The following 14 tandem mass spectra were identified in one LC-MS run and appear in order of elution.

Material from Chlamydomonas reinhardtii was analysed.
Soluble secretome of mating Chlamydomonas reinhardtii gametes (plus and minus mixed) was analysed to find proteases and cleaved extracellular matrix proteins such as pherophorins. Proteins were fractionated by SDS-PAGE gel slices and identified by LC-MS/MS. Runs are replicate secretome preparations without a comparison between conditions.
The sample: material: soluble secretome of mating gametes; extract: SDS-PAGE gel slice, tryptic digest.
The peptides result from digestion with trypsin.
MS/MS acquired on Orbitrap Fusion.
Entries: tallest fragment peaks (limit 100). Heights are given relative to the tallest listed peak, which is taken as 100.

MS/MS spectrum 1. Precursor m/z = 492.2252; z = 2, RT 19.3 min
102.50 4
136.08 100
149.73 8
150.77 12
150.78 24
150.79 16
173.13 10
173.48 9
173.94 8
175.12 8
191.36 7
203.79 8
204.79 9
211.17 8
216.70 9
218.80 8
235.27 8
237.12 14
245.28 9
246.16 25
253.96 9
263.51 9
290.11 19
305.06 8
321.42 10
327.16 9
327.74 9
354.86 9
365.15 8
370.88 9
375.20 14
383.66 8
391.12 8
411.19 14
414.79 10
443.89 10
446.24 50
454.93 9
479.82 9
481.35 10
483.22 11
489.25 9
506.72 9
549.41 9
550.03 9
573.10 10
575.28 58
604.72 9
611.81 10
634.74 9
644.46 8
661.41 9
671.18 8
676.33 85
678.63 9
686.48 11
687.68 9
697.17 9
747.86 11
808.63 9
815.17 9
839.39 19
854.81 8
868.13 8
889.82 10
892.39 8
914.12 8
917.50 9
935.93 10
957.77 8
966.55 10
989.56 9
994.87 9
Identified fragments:
ion	m/z
imm Y	136.08
y1	175.12
y2	246.16
b3-18	290.11
y3	375.20
y7-18^2	411.19
y4	446.24
prec-18^2	483.22
y5	575.28
y6	676.33
y7	839.39
Matches:
1) GSYTEAEAR [0.99]
Molecular formula: C40H62N12O17 | Explained intensity: 41% | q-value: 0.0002 | Taxon: Chlamydomonas reinhardtii | Precursor neutral mass: 982.436 Da | Order taken from the database: G1-S2

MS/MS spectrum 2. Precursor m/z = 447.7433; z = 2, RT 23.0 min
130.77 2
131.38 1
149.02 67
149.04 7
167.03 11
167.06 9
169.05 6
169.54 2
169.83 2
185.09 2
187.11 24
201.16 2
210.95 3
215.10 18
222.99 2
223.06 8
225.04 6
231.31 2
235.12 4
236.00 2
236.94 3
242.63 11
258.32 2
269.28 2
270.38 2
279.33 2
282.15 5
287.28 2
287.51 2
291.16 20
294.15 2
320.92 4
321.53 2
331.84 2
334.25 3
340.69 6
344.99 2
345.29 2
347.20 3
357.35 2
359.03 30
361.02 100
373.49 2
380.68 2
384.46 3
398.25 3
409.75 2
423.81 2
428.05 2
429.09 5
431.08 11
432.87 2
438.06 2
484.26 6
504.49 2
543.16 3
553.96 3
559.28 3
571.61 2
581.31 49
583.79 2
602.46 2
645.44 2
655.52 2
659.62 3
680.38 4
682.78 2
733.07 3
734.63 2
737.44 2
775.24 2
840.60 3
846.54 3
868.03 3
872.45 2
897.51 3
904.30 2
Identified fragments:
ion	m/z
a2	187.11
b2	215.10
y4^2	242.63
y5-18^2	282.15
y5^2	291.16
y6^2	340.69
y3	347.20
y4	484.26
y5	581.31
y6	680.38
Matches:
1) DVVPHTAR [0.98]
Molecular formula: C38H63N13O12 | Explained intensity: 27% | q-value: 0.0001 | Taxon: Chlamydomonas reinhardtii | Precursor neutral mass: 893.472 Da | Order taken from the database: D1-V2, T6-R8

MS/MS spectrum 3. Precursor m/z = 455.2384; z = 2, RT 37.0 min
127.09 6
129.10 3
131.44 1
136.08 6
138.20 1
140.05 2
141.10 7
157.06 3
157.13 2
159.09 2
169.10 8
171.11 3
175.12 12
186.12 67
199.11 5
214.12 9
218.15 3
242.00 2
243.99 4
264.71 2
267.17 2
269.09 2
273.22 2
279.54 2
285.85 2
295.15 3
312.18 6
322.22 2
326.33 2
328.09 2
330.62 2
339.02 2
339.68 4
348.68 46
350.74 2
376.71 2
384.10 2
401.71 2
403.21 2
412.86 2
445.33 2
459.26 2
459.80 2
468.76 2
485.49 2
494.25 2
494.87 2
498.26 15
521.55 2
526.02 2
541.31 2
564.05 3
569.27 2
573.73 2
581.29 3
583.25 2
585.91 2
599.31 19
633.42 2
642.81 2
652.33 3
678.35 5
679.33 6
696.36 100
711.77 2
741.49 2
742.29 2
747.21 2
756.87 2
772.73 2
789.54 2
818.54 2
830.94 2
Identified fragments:
ion	m/z
imm W	159.09
internal PT-28	171.11
y1	175.12
a2	186.12
internal PT	199.11
b2	214.12
y2-17	295.15
y2	312.18
y5-18^2	339.68
y5^2	348.68
y3	498.26
y4-18	581.29
y4	599.31
y5-18	678.35
y5-17	679.33
y5	696.36
Matches:
1) NVPTWHR [0.99]
Molecular formula: C41H60N14O10 | Explained intensity: 68% | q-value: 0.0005 | Taxon: Chlamydomonas reinhardtii | Precursor neutral mass: 908.462 Da | Order taken from the database: N1-V2

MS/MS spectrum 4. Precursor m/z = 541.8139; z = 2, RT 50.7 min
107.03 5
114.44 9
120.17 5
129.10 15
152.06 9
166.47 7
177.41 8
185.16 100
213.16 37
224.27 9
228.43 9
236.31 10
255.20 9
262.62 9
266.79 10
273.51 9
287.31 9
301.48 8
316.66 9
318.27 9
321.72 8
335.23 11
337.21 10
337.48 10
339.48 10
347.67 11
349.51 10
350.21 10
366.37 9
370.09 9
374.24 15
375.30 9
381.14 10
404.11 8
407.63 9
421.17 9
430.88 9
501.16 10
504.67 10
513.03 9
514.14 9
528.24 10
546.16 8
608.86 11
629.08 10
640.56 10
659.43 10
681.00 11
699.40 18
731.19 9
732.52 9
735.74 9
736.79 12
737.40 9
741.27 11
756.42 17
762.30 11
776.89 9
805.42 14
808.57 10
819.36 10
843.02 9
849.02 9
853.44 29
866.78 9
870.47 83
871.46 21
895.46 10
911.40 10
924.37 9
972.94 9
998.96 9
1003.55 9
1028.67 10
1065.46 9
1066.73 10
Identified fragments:
ion	m/z
y1-18	129.10
a2	185.16
b2	213.16
y6^2	350.21
y3	374.24
y6	699.40
y7	756.42
y8-17	853.44
y8	870.47
Matches:
1) IVNGPEVLNK [0.90]
Molecular formula: C48H83N13O15 | Explained intensity: 34% | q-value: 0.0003 | Taxon: Chlamydomonas reinhardtii | Precursor neutral mass: 1081.613 Da | Order taken from the database: I1-V2, P5-V7, L8-K10

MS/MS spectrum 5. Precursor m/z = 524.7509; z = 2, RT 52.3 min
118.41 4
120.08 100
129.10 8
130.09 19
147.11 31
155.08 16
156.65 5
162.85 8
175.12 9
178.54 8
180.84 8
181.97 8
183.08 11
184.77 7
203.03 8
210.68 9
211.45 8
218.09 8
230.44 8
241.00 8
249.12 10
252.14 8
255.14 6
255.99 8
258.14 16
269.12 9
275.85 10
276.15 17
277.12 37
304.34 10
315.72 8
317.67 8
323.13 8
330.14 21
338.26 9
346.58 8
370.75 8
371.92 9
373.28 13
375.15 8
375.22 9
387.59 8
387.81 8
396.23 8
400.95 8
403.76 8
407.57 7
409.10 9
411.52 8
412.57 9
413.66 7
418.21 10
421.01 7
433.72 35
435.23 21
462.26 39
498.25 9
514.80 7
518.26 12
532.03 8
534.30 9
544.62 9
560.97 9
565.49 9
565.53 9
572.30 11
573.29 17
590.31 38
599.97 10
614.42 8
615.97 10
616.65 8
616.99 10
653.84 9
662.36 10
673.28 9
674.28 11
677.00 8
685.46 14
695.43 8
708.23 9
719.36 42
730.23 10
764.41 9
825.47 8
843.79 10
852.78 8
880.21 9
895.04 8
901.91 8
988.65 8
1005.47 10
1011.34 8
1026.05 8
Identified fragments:
ion	m/z
imm F	120.08
y1-18	129.10
y1-17	130.09
y1	147.11
a2	155.08
b2	183.08
y2-18	258.14
y2	276.15
b3	330.14
y3	375.22
y7^2	433.72
y4	462.26
y5-18	572.30
y5-17	573.29
y5	590.31
b6	674.28
y6	719.36
Matches:
1) (pyro)-QAFEQSVEK [0.99]
Molecular formula: C46H69N11O17 | Explained intensity: 39% | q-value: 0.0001 | Taxon: Chlamydomonas reinhardtii | Precursor neutral mass: 1047.487 Da | Order taken from the database: Q1-A2

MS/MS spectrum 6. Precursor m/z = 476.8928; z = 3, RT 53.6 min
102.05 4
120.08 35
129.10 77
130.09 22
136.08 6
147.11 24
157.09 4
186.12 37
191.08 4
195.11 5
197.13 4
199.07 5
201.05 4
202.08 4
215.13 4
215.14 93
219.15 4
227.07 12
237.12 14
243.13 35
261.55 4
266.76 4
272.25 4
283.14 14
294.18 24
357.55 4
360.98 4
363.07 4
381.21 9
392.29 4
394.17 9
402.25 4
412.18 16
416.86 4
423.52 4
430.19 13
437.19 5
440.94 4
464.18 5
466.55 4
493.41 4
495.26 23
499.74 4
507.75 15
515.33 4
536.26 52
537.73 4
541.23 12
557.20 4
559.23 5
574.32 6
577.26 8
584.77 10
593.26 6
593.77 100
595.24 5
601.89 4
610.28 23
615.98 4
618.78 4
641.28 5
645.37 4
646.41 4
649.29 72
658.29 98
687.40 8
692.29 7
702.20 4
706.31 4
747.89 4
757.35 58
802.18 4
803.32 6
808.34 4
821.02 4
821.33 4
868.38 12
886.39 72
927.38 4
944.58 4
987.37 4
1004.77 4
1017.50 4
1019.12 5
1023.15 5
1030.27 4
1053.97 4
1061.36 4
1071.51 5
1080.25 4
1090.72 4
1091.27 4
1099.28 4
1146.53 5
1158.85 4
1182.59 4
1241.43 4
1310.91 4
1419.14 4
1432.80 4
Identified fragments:
ion	m/z
imm E	102.05
imm F	120.08
y1-18	129.10
y1-17	130.09
y1	147.11
internal GK	186.12
internal NS	202.08
a2	215.14
b2	243.13
y2	294.18
y3	381.21
internal EDGK	430.19
internal FDNS	464.18
y4	495.26
y8^2	507.75
y9^2	536.26
y10-18^2	584.77
y5-17	593.26
y10^2	593.77
y5	610.28
y11-18^2	649.29
y11^2	658.29
y6	757.35
y7-18	868.38
y7	886.39
y9	1071.51
Matches:
1) LEDGKEFDNSFK [0.99]
Molecular formula: C63H93N15O23 | Explained intensity: 72% | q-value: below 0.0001 | Taxon: Chlamydomonas reinhardtii | Precursor neutral mass: 1427.657 Da | Order taken from the database: none

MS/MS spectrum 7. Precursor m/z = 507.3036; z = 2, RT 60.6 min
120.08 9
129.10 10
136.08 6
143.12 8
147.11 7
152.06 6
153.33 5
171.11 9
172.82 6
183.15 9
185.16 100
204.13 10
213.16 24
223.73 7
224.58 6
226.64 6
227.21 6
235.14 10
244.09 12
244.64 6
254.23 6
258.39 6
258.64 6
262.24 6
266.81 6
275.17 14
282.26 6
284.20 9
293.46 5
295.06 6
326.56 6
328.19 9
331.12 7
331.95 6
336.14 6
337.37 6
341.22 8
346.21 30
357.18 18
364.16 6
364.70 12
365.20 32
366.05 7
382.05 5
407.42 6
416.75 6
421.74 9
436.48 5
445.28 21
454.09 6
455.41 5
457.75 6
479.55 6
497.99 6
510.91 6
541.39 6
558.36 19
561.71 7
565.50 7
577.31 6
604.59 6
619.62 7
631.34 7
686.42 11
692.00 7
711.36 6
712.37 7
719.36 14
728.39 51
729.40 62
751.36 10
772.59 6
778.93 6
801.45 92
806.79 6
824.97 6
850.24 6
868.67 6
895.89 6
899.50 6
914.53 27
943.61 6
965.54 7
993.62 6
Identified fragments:
ion	m/z
y1-18	129.10
y1	147.11
a2	185.16
y2	204.13
b2	213.16
y3	275.17
internal LVA	284.20
b3	328.19
internal QLV	341.22
y4	346.21
internal LDQ	357.18
y5	445.28
y6	558.36
y7	686.42
y8	801.45
y9	914.53
Matches:
1) VLDQLVAAGK [0.99]
Molecular formula: C45H80N12O14 | Explained intensity: 41% | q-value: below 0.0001 | Taxon: Chlamydomonas reinhardtii | Precursor neutral mass: 1012.593 Da | Order taken from the database: none

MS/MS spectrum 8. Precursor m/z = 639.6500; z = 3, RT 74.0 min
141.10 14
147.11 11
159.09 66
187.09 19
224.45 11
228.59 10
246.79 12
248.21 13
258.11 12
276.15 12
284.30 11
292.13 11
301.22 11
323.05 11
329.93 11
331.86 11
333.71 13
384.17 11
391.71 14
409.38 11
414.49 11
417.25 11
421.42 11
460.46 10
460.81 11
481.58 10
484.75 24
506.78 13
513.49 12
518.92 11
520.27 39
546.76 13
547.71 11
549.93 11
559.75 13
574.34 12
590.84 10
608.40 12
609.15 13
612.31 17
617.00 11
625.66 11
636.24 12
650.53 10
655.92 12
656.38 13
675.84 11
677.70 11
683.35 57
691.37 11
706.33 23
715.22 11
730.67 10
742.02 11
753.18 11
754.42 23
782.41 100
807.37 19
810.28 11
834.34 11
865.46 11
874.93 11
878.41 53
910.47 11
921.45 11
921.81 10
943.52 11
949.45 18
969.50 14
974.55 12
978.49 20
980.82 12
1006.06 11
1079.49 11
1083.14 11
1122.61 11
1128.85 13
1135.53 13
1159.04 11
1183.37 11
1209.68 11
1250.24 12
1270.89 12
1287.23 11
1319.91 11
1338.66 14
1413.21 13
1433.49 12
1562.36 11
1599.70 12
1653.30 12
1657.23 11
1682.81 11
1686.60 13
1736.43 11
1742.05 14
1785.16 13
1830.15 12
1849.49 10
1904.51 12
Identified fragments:
ion	m/z
y1	147.11
imm W	159.09
y2	276.15
b8^2	391.71
b9^2	484.75
b10^2	520.27
y10-17^2	559.75
b6	612.31
b7	683.35
y6	706.33
a8	754.42
b8	782.41
y7	807.37
y8	878.41
y9	949.45
y10	1135.53
Matches:
1) RPGDSVAVWAATETAEEK [0.99]
Molecular formula: C82H129N23O30 | Explained intensity: 34% | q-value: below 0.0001 | Precursor neutral mass: 1915.928 Da | Order taken from the database: R1-V6, E13-E16

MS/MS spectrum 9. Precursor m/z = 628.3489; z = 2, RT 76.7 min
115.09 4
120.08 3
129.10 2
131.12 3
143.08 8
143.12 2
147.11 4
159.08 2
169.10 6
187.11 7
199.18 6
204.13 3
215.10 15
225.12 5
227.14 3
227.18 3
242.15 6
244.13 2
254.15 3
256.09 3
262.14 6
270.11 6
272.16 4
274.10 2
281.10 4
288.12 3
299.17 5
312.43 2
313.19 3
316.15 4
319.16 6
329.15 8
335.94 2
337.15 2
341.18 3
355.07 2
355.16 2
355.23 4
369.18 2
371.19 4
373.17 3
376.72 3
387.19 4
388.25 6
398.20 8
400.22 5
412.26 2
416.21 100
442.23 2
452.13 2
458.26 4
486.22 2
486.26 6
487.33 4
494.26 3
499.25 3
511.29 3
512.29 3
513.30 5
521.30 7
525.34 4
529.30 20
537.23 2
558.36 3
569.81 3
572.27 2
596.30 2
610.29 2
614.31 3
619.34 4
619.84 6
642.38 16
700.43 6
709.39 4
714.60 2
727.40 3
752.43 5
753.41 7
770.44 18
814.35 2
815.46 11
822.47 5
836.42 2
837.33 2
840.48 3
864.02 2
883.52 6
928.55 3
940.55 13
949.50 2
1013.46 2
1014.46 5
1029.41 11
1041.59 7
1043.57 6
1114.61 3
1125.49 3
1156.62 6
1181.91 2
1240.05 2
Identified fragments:
ion	m/z
y1-18	129.10
y1	147.11
internal TG	159.08
a2	187.11
internal IL-28	199.18
b2	215.10
internal IL	227.18
internal LQ	242.15
y2-18	244.13
internal TGL-18	254.15
internal DTG-18	256.09
y2	262.14
internal PGD	270.11
internal TGL	272.16
internal DTG	274.10
internal GLQ	299.17
b3	316.15
y3	319.16
b4-18	355.16
internal LQI	355.23
b4	373.17
y7-18^2	376.72
internal DTGL	387.19
y4-18	398.20
internal TGLQ	400.22
internal GLQI	412.26
y4	416.21
a5	458.26
b5	486.26
y5-18	511.29
y10-18^2	512.29
y10^2	521.30
y5	529.30
y11-18^2	569.81
b6-18	596.30
b6	614.31
prec-18^2	619.34
prec-18^2 M+1	619.84
y6	642.38
b7-18	709.39
b7	727.40
y7-18	752.43
y7-17	753.41
y7	770.44
b8-18	822.47
b8	840.48
y8	883.52
y9	940.55
y10	1041.59
y11	1156.62
Matches:
1) VDTGLQILPGDK [0.99]
Molecular formula: C55H94N14O19 | Explained intensity: 67% | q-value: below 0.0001 | Taxon: Chlamydomonas reinhardtii | Precursor neutral mass: 1254.683 Da | Order taken from the database: none

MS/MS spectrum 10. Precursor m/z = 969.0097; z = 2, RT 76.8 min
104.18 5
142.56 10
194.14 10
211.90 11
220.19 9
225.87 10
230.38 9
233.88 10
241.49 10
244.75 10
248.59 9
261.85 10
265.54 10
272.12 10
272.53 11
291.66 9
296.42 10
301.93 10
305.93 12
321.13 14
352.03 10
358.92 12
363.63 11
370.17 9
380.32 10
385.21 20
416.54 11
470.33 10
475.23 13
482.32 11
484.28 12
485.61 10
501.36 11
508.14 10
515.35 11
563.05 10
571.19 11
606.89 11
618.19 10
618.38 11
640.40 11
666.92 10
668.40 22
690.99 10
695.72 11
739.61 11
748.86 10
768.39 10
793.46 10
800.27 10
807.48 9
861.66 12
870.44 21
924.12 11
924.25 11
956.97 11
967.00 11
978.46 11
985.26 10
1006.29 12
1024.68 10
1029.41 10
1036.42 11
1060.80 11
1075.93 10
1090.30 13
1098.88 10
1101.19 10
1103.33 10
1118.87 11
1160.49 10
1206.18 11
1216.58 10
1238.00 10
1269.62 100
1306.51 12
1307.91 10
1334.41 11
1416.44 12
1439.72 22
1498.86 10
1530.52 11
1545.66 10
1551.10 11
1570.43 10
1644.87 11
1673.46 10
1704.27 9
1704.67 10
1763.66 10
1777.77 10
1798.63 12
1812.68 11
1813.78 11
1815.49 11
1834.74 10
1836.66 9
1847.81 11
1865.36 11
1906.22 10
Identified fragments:
ion	m/z
b4	385.21
y4	475.23
a7	640.40
b7	668.40
y15-17^2	768.39
y8	870.44
y12	1269.62
y14	1439.72
Matches:
1) LAEALGLPSNTPQAVDNAR [0.90]
Molecular formula: C82H137N25O29 | Explained intensity: 19% | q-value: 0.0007 | Taxon: Chlamydomonas reinhardtii | Precursor neutral mass: 1936.005 Da | Order taken from the database: L1-A4, G6-L7, P8-T11, P12-V15, D16-R19

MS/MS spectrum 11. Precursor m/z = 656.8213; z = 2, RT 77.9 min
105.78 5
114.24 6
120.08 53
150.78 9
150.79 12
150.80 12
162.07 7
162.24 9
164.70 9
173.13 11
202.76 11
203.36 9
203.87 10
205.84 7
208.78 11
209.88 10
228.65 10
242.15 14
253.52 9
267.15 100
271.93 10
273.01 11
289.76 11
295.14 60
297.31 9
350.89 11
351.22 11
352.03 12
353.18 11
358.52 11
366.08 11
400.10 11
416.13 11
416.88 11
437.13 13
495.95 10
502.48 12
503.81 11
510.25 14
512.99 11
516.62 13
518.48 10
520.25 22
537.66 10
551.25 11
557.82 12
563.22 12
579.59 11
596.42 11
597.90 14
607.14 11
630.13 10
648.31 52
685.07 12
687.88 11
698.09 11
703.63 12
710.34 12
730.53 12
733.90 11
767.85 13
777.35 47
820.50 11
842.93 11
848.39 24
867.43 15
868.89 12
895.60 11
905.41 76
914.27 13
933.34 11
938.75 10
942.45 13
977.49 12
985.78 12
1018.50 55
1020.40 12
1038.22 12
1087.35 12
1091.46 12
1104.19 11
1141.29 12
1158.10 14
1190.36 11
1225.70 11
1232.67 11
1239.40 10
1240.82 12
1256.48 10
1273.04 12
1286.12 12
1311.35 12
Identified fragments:
ion	m/z
imm F	120.08
internal LGA	242.15
a2	267.15
b2	295.14
y5	520.25
y7	648.31
y8	777.35
y9	848.39
y10	905.41
y11	1018.50
Matches:
1) FFLGAEGAGANMK [0.99]
Molecular formula: C59H89N15O17S | Explained intensity: 36% | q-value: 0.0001 | Taxon: Chlamydomonas reinhardtii | Precursor neutral mass: 1311.628 Da | Order taken from the database: G7-A8, G9-K13

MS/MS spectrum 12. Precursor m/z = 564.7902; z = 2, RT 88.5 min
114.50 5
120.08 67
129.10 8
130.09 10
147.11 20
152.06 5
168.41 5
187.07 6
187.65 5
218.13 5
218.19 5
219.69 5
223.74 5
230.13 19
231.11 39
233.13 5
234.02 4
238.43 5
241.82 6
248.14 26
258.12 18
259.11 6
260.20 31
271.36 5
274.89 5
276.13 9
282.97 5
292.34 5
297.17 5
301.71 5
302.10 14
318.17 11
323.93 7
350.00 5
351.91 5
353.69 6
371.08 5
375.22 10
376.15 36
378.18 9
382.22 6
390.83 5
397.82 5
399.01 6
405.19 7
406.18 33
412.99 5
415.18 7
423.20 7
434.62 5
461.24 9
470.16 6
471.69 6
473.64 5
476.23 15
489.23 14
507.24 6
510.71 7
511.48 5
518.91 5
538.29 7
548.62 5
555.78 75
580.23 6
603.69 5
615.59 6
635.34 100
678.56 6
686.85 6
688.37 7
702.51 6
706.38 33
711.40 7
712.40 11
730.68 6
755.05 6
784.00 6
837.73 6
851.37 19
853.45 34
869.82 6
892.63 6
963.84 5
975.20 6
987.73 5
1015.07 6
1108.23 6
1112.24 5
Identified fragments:
ion	m/z
imm F	120.08
y1-18	129.10
y1-17	130.09
y1	147.11
a2	248.14
b2-18	258.12
b2-17	259.11
y2	260.20
b2	276.13
y5^2	318.17
y6^2	353.69
y3	375.22
internal PYD	376.15
b3-18	405.19
b3-17	406.18
b3	423.20
b4-18	476.23
internal PYDL	489.23
y4	538.29
prec-18^2	555.78
y5	635.34
y6-18	688.37
y6	706.38
b7-18	851.37
y7	853.45
Matches:
1) QFFAPYDLK [0.99]
Molecular formula: C56H77N11O14 | Explained intensity: 60% | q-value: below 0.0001 | Taxon: Chlamydomonas reinhardtii | Precursor neutral mass: 1127.566 Da | Order taken from the database: Q1-F2

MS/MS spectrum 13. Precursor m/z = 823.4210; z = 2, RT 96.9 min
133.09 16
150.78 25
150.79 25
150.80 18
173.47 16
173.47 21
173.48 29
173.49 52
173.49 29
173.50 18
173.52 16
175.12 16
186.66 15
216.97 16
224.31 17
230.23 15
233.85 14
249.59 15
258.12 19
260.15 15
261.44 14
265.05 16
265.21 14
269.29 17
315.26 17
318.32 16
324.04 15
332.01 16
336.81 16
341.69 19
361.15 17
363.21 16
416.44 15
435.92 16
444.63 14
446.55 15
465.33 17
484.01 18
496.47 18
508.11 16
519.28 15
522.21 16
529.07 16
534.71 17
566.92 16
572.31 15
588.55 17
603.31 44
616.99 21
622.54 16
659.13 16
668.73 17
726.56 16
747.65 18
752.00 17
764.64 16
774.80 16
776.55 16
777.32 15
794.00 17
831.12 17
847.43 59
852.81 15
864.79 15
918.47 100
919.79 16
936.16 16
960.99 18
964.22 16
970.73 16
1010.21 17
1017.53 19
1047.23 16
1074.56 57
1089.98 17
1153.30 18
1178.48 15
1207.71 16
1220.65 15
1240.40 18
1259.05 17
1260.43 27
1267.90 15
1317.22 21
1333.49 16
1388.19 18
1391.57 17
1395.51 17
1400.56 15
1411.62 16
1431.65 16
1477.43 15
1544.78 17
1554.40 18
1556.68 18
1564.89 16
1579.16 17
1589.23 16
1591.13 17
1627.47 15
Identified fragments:
ion	m/z
y1	175.12
b2	258.12
y5	603.31
y7	847.43
y8	918.47
y9	1017.53
y10	1074.56
Matches:
1) AWGSGLGVAPFPETTR [0.90]
Molecular formula: C75H112N20O22 | Explained intensity: 16% | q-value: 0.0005 | Precursor neutral mass: 1644.827 Da | Order taken from the database: A1-W2, G3-L6, P10-F11, P12-T15

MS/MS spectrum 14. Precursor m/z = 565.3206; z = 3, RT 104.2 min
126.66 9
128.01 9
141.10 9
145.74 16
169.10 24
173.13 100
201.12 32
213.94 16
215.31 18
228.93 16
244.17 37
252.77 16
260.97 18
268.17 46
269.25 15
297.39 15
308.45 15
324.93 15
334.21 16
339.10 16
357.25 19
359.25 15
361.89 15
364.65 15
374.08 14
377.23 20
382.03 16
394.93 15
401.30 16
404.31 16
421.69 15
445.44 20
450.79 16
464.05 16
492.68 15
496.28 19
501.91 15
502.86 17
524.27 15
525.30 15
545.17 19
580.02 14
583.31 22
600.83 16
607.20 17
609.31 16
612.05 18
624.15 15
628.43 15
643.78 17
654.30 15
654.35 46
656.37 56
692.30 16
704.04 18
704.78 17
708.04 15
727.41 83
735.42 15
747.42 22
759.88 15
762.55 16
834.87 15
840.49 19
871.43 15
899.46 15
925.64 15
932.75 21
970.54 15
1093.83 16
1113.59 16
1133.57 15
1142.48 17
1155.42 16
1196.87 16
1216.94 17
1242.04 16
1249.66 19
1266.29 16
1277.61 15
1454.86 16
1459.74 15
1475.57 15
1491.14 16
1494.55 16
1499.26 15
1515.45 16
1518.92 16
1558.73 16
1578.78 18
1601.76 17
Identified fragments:
ion	m/z
a2	173.13
b2	201.12
y2	244.17
internal VPA	268.17
y3	357.25
internal PAVID	496.28
y5-17	525.30
internal PAVIDS	583.31
y6	656.37
y7	727.41
y15^2	747.42
y8	840.49
y11	1113.59
Matches:
1) TVPAVIDSALANANLPK [0.90]
Molecular formula: C75H128N20O24 | Explained intensity: 28% | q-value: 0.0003 | Taxon: Chlamydomonas reinhardtii | Precursor neutral mass: 1692.940 Da | Order taken from the database: T1-V2, P3-I6, D7-A9, N12-N14, P16-K17